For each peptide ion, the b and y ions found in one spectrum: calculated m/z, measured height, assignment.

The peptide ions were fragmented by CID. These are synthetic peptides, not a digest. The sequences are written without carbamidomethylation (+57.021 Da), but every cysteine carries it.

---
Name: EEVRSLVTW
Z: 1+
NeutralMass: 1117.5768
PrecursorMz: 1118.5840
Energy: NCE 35
ions:
- [514.2620, 0.050, "b4"]
- [601.2940, 0.020, "b5"]
- [714.3781, 0.020, "b6"]
- [761.4304, 0.030, "y6"]
- [813.4465, 0.050, "b7"]
- [860.4988, 1.000, "y7"]
- [914.4942, 0.160, "b8"]
- [989.5414, 0.120, "y8"]

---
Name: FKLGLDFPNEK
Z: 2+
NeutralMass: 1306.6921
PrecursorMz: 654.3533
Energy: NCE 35
ions:
- [276.1707, 0.270, "b2"]
- [389.2547, 0.170, "b3"]
- [390.1983, 0.050, "y3"]
- [446.2762, 0.040, "b4"]
- [487.2511, 0.190, "y4"]
- [516.7793, 0.010, "b9²⁺"]
- [559.3602, 0.130, "b5"]
- [581.3006, 0.180, "b10²⁺"]
- [634.3195, 0.610, "y5"]
- [674.3872, 0.410, "b6"]
- [749.3464, 0.270, "y6"]
- [821.4556, 0.140, "b7"]
- [862.4305, 0.090, "y7"]
- [918.5084, 0.010, "b8"]
- [919.4520, 0.600, "y8"]
- [1032.5513, 1.000, "b9"]
- [1161.5939, 0.070, "b10"]

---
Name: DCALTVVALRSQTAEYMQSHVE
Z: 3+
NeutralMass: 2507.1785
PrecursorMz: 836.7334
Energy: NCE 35
ions:
- [247.1288, 0.020, "y2"]
- [276.0649, 0.040, "b2"]
- [300.1428, 0.020, "y5²⁺"]
- [347.1020, 0.120, "b3"]
- [384.1878, 0.050, "y3"]
- [447.1947, 0.010, "y7²⁺"]
- [460.1860, 0.080, "b4"]
- [471.2198, 0.070, "y4"]
- [511.7160, 0.020, "y8²⁺"]
- [547.2346, 0.050, "y9²⁺"]
- [550.3000, 0.170, "b10²⁺"]
- [561.2337, 0.080, "b5"]
- [593.8161, 0.070, "b11²⁺"]
- [597.7584, 0.060, "y10²⁺"]
- [599.2784, 0.120, "y5"]
- [657.8453, 0.090, "b12²⁺"]
- [660.3021, 0.110, "b6"]
- [661.7877, 0.060, "y11²⁺"]
- [705.3037, 0.130, "y12²⁺"]
- [708.3692, 0.240, "b13²⁺"]
- [730.3188, 0.230, "y6"]
- [743.8878, 0.120, "b14²⁺"]
- [759.3705, 0.220, "b7"]
- [783.3543, 0.400, "y13²⁺"]
- [808.4091, 0.510, "b15²⁺"]
- [830.4077, 0.010, "b8"]
- [875.4149, 0.440, "y15²⁺"]
- [889.9407, 0.140, "b16²⁺"]
- [893.3822, 0.210, "y7"]
- [924.9491, 1.000, "y16²⁺"]
- [943.4918, 0.160, "b9"]
- [955.4609, 0.200, "b17²⁺"]
- [974.4833, 0.390, "y17²⁺"]
- [1019.4902, 0.090, "b18²⁺"]
- [1022.4247, 0.210, "y8"]
- [1025.0071, 0.940, "y18²⁺"]
- [1063.0062, 0.080, "b19²⁺"]
- [1081.5492, 0.420, "y19²⁺"]
- [1093.4619, 0.160, "y9"]
- [1099.5929, 0.140, "b10"]
- [1117.0677, 0.460, "y20²⁺"]
- [1131.5358, 0.290, "b20²⁺"]
- [1181.0699, 0.160, "b21²⁺"]
- [1186.6249, 0.040, "b11"]
- [1194.5095, 0.130, "y10"]
- [1314.6835, 0.040, "b12"]
- [1322.5681, 0.010, "y11"]
- [1409.6002, 0.060, "y12"]
- [1415.7311, 0.020, "b13"]
- [1486.7682, 0.010, "b14"]

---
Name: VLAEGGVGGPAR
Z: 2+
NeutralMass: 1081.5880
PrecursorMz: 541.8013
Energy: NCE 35
ions:
- [175.1190, 0.060, "y1"]
- [213.1598, 0.240, "b2"]
- [246.1561, 0.030, "y2"]
- [278.6637, 0.010, "y6²⁺"]
- [284.1969, 0.150, "b3"]
- [335.6852, 0.010, "y8²⁺"]
- [343.2088, 0.140, "y3"]
- [400.2303, 0.360, "y4"]
- [413.2395, 0.280, "b4"]
- [435.7250, 0.320, "y10²⁺"]
- [457.2518, 1.000, "y5"]
- [470.2609, 0.120, "b5"]
- [492.2671, 0.170, "y11²⁺"]
- [527.2824, 0.220, "b6"]
- [556.3202, 0.130, "y6"]
- [613.3416, 0.260, "y7"]
- [626.3508, 0.400, "b7"]
- [670.3631, 0.590, "y8"]
- [683.3723, 0.190, "b8"]
- [740.3937, 0.080, "b9"]
- [799.4057, 0.320, "y9"]
- [837.4465, 0.010, "b10"]
- [870.4428, 0.870, "y10"]
- [908.4836, 0.070, "b11"]
- [983.5269, 0.010, "y11"]

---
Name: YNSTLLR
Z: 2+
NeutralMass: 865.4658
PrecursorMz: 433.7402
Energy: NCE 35
ions:
- [175.1190, 0.070, "y1"]
- [278.1135, 0.620, "b2"]
- [288.2030, 0.120, "y2"]
- [365.1456, 0.080, "b3"]
- [401.2871, 0.150, "y3"]
- [466.1932, 0.010, "b4"]
- [502.3347, 0.140, "y4"]
- [579.2773, 0.030, "b5"]
- [589.3668, 1.000, "y5"]
- [692.3614, 0.030, "b6"]
- [703.4097, 0.110, "y6"]